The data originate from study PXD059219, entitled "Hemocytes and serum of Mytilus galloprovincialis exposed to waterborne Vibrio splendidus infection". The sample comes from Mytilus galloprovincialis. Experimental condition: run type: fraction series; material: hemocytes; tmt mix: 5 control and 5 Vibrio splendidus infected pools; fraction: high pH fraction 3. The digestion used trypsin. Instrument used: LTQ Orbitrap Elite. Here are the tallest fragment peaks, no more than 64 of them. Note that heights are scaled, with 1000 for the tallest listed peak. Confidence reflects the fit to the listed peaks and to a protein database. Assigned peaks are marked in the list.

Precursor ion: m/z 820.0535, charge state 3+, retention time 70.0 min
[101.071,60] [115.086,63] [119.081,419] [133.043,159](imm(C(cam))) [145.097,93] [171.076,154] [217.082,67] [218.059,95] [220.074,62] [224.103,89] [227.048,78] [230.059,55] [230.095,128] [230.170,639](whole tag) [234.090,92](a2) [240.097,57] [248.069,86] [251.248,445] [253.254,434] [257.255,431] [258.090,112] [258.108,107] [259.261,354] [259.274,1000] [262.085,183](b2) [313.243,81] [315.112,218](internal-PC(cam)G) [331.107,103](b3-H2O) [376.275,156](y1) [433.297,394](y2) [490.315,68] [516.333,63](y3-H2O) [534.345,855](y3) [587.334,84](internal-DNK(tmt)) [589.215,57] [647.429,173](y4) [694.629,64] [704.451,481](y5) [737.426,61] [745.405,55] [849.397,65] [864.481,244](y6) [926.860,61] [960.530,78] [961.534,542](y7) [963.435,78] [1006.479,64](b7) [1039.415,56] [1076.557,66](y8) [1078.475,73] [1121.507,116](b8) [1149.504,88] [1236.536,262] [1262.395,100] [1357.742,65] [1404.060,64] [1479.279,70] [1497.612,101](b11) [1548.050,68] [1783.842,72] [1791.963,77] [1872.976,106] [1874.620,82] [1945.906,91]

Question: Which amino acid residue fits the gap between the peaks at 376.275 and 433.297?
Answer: The difference is 57.022, which corresponds to glycine (G), residue mass 57.021.

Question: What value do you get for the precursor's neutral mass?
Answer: From (m/z − 1.00728) × 3 we get 2457.139 Da.

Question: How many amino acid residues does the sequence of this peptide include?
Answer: The peptide is 18 residues long.

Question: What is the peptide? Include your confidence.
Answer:
* TC(cam)SADNK(tmt)DTC(cam)DPC(cam)GITGK(tmt)	0.99

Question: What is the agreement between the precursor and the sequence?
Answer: With a calculated m/z of 820.0519, the error comes to +1.9 ppm.